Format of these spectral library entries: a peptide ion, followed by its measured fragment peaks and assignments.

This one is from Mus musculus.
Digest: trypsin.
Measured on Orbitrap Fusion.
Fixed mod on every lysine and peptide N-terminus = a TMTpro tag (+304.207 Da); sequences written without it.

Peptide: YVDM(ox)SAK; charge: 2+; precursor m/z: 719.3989
[
(1278.664 147)
(1264.651 115)
(1218.830 120)
(1218.675 354)
(1214.660 852)
(1212.662 189)
(1094.802 115)
(1069.589 162)
(932.640 114)
(923.481 174) b6-CH4SO
(906.524 210) y6-CH4SO
(852.439 178) b5-CH4SO
(810.360 100)
(807.456 182) y5-CH4SO
(765.413 177) b4-CH4SO
(692.428 514) y4-CH4SO
(687.402 835) precursor-CH4SO²⁺
(684.725 105)
(682.375 747) b3
(666.896 111)
(665.391 120)
(654.380 336) a3
(617.357 114)
(609.391 408) y3
(567.348 358) b2
(539.353 212) a2
(522.359 434) y2
(515.730 119)
(468.279 999) b1
(451.321 392) y1
(447.093 101)
(440.284 446) a1
(398.366 95)
(388.290 123)
(346.912 97)
(305.215 457) intact tag
(276.217 174)
(252.433 91)
(235.462 89)
(232.177 248)
(230.171 277)
(200.942 102)
(192.215 86)
(185.883 86)
(175.930 88)
(164.529 84)
(143.125 72)
(121.888 84)
(119.985 88)
(119.836 77)
(115.218 60)
(112.622 66)
]
Confidence: 0.99

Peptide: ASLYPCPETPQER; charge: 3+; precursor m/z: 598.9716
[
(1363.385 76)
(1313.653 105)
(1056.479 269) y9
(968.181 77)
(959.428 232) y8
(912.266 74)
(856.418 589) y7
(759.367 169) y6
(739.435 378) b4
(711.440 129) a4
(630.323 366) y5
(576.370 806) b3
(558.360 191) b3-H2O
(548.374 269) a3
(529.276 286) y4
(512.248 117) y4-NH3
(463.543 69)
(463.285 757) b2
(451.319 71)
(445.274 134) b2-H2O
(376.254 144) b1
(328.151 118) int(PET)
(327.395 68)
(313.903 60)
(305.215 91) intact tag
(266.244 70)
(264.131 64)
(254.166 77)
(238.920 64)
(232.178 70)
(227.103 221) int(PE)
(226.119 126) int(PQ)
(223.091 61)
(207.705 56)
(201.069 126) int(PC)
(199.108 184) int(TP)
(195.747 66)
(184.523 59)
(181.544 719)
(178.006 64)
(175.119 110) y1
(173.075 228) int(PC-CO)
(169.804 67)
(143.582 49)
(142.058 60)
(141.288 49)
(138.506 55)
(136.076 999) imm Y
(136.073 93)
(123.256 48)
(120.771 45)
(119.393 46)
(119.049 62)
(116.071 50)
]
Confidence: 0.99

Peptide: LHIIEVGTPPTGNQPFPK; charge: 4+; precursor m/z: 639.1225
[
(1329.147 60)
(1167.707 75) b8
(1149.702 63) b8-H2O
(1139.712 71) a8
(1009.638 81) b6
(910.572 94) b5
(848.412 73)
(847.418 84)
(846.416 66)
(792.496 185) y4
(781.526 97) b4
(695.444 84) y3
(668.444 202) b3
(634.158 53)
(595.286 188) int(PPTGNQ)
(584.357 75) b8²⁺
(578.258 73)
(575.353 183) b8-H2O²⁺
(555.360 539) b2
(548.375 999) y2
(533.835 128) b7²⁺
(505.324 76) b6²⁺
(484.254 157)
(467.227 83) int(PPTGN)
(456.841 52)
(455.790 491) b5²⁺
(451.322 189) y1
(418.300 211) b1
(401.180 53) int(TGNQ)
(391.268 170) b4²⁺
(388.288 79)
(387.199 49)
(377.269 88)
(370.173 60) int(PTGN)
(351.228 44)
(334.726 257) b3²⁺
(305.216 111) intact tag
(296.162 68) int(TPP)
(278.184 347) b2²⁺
(274.691 152) y2²⁺
(264.186 77)
(229.665 47)
(227.634 43)
(217.134 203)
(194.600 41)
(151.999 41)
(151.169 43)
(149.325 44)
(149.244 46)
(149.239 63)
(149.217 57)
(149.212 67)
(149.208 122)
(149.203 97)
(149.198 173)
(149.193 127)
(149.189 272)
(149.179 354)
(149.174 85)
(149.170 162)
(149.165 119)
(149.160 104)
(149.156 77)
(149.151 53)
(149.147 70)
(149.138 40)
(149.128 48)
(149.124 52)
(149.106 39)
(145.048 39)
(142.961 35)
(120.081 42) imm F
(113.079 32)
(110.072 73) imm H
]
Confidence: 0.99

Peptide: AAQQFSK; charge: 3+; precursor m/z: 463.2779
[
(703.407 143) b4
(686.380 39) b4-NH3
(685.421 110) y3
(675.413 61) a4
(667.411 26) y3-H2O
(592.374 78)
(575.348 483) b3
(574.345 19)
(547.353 107) a3
(538.353 560) y2
(537.349 49)
(530.304 17)
(495.508 16)
(473.104 17)
(458.957 16)
(454.919 16)
(452.284 34)
(451.321 365) y1
(450.317 27)
(447.289 999) b2
(446.287 49)
(439.656 16)
(419.295 83) a2
(409.819 18)
(388.288 55)
(376.252 920) b1
(375.250 35)
(356.302 16)
(348.257 150) a1
(346.536 16)
(343.203 16)
(342.146 42)
(322.241 15)
(313.650 16)
(305.215 178) intact tag
(304.195 16)
(288.177 26)
(260.079 16)
(259.108 29)
(240.098 69)
(235.144 24)
(234.287 14)
(232.177 35)
(231.113 108)
(230.171 88)
(230.129 31)
(224.148 30)
(223.072 20)
(222.859 16)
(204.588 14)
(200.103 63) int(AQ)
(195.077 32)
(188.630 17)
(181.536 48)
(178.167 27)
(136.076 66)
(121.717 14)
(120.084 36)
(120.081 680) imm F
(118.216 11)
(113.262 10)
(113.137 10)
]
Confidence: 0.99